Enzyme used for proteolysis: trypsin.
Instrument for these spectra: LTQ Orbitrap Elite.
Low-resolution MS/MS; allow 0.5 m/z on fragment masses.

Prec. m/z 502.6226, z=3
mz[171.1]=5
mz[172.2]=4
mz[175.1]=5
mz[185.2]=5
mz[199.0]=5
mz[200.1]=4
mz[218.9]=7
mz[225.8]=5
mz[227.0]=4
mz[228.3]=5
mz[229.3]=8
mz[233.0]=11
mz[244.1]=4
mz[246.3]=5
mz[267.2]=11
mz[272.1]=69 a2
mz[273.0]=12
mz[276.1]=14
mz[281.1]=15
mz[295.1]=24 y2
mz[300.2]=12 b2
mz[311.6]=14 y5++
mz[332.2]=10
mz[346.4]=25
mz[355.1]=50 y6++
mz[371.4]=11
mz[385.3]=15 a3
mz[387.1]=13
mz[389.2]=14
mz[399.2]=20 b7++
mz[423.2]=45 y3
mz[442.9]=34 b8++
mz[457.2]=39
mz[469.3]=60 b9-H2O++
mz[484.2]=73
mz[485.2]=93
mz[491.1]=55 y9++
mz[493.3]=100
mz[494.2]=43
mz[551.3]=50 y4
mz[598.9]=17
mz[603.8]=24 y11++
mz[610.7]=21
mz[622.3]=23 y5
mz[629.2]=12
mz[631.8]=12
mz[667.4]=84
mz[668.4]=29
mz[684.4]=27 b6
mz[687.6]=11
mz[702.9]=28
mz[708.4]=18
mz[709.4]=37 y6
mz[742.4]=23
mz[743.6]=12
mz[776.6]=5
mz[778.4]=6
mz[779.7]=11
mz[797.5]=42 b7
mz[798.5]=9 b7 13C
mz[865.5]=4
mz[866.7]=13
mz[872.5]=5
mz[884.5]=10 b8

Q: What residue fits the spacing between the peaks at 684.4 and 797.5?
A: For a gap of 113.1, the match is leucine or isoleucine (L/I), with residue mass 113.1.

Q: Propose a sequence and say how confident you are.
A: WLLLTGISAQQNR[Label:13C(6)]
Assignment confidence: high, 99%

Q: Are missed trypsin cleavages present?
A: Zero missed sites.

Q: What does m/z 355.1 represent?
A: The m/z 355.1 peak is y6++, meaning the last 6 residues (SAQQNR), charge 2+.

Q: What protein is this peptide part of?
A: Clathrin heavy chain 1 (CLTC, Q00610), residues 164 to 176.